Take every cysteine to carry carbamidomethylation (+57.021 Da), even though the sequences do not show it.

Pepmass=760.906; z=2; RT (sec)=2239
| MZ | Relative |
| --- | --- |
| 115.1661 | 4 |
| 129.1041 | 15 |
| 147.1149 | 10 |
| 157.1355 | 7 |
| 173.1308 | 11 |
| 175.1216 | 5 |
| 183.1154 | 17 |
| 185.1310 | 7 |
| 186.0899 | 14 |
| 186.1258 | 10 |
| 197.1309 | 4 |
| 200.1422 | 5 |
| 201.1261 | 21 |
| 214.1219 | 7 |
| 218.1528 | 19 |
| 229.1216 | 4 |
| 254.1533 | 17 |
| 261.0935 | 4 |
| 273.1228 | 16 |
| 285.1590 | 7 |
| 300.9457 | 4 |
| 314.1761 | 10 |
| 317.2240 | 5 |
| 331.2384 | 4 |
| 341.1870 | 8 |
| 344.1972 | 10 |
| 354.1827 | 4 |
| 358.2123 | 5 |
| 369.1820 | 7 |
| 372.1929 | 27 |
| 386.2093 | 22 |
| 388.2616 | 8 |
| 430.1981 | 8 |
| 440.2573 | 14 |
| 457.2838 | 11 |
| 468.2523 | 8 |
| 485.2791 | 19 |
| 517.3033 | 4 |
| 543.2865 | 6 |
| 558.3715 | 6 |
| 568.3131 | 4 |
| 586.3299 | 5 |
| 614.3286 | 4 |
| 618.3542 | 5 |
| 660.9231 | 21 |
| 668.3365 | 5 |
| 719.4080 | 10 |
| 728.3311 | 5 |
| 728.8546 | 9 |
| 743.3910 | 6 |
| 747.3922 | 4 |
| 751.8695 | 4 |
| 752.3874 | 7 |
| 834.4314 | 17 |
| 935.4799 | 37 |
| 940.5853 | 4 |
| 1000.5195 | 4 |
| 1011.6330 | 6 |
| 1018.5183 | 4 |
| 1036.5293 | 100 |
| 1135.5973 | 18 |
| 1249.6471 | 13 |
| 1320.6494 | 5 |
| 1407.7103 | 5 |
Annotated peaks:
m/z 147.1149: y(1) +K
m/z 218.1528: y(2) +A
m/z 317.2240: y(3) +V
m/z 388.2616: y(4) +A
m/z 517.3033: y(5) +E
m/z 618.3542: y(6) +T
m/z 719.4080: y(7) +T
m/z 834.4314: y(8) +D
m/z 935.4799: y(9) +T
m/z 1036.5293: y(10) +T
m/z 1135.5973: y(11) +V
m/z 1249.6471: y(12) +N
m/z 1407.7103: y(14) +SA
m/z 201.1261: b(2) +IS
m/z 386.2093: b(4) +AN
m/z 485.2791: b(5) +V
m/z 586.3299: b(6) +T
m/z 129.1041: y(1)-H2O
m/z 200.1422: y(2)-H2O
m/z 1018.5183: y(10)-H2O
m/z 183.1154: b(2)-H2O
m/z 254.1533: b(3)-H2O
m/z 369.1820: b(4)-NH3
m/z 468.2523: b(5)-NH3
m/z 568.3131: b(6)-H2O
m/z 173.1308: a(2)
m/z 358.2123: a(4)
m/z 457.2838: a(5)
m/z 752.3874: prec-NH3²⁺
m/z 186.0899: int(AN)
m/z 186.1258: int(NV-CO)
m/z 214.1219: int(NV)
m/z 273.1228: int(SAN)
m/z 285.1590: int(ANV)
m/z 372.1929: int(SANV)
Possible peptides: {"ISANVTTDTTEAVAK": "99%"}
Modified residues: none; Chemical formula: C63H109N17O26; Calculated monoisotopic mass: 1519.7730 Da; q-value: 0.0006; Source protein: Trypsin-like peptidase domain-containing protein (RAK27_14345, A0AAW9KCJ5); Taxon: Carnobacterium maltaromaticum; Termini: one end was not made by the enzyme; Residues whose order the peaks leave open: none

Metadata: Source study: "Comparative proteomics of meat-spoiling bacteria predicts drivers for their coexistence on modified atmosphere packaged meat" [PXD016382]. The digest was prepared with trypsin. Instrument: Q Exactive HF-X, HCD.